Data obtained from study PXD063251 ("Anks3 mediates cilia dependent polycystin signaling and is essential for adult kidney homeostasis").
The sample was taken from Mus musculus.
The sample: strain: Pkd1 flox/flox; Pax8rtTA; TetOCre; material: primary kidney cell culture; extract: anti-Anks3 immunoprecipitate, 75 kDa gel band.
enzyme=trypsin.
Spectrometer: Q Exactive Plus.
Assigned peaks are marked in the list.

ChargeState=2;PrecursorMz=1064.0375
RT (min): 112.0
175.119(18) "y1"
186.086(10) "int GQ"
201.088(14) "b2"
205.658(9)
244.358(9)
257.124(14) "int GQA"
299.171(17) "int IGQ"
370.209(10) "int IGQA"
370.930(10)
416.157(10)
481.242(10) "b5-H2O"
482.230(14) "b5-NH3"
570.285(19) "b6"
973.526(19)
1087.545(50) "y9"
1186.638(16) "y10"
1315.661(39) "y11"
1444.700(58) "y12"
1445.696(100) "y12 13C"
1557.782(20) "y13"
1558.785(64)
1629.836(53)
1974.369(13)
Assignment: AEIGQAIEEVNSNNQELLR, 0.90
PTMs: none
Chemical formula: C88H147N27O34
Precursor error: +0.0 ppm
Measured neutral mass: 2126.060 Da